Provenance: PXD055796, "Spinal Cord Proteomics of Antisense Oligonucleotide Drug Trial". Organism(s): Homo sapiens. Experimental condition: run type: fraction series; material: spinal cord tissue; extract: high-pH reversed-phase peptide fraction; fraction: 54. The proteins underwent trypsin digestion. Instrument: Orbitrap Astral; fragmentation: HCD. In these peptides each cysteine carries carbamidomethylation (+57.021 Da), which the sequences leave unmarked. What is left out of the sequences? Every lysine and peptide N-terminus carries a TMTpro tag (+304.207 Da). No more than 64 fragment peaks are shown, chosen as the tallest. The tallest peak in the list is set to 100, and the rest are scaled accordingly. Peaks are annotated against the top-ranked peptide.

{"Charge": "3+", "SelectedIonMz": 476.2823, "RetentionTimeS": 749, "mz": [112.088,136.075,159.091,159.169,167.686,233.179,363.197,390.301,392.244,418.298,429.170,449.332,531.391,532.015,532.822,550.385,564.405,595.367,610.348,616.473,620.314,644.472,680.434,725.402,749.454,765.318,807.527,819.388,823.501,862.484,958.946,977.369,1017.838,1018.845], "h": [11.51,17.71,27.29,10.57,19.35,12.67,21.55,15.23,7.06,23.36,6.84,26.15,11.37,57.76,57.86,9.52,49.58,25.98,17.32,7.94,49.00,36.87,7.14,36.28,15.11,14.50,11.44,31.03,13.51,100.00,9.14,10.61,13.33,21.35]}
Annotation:
363.197 y3
620.314 y5
418.298 b1
644.472 b3
807.527 b4
390.301 a1
616.473 a3
112.088 Imm-R-NH3
136.075 Imm-Y
159.091 Imm-W
First choice: LLIYWASTR (prob. 0.98)
Modified residues: only the fixed ones
Elemental formula: C62[13C]7H108N14[15N]2O16
Monoisotopic mass: 1425.8305 Da
Bond coverage: 4 of 8
From protein: Immunoglobulin kappa variable 4-1 (IGKV4-1, P06312)
Position in protein: 72-80
Taxon: Homo sapiens
Neutral mass: 1425.825 Da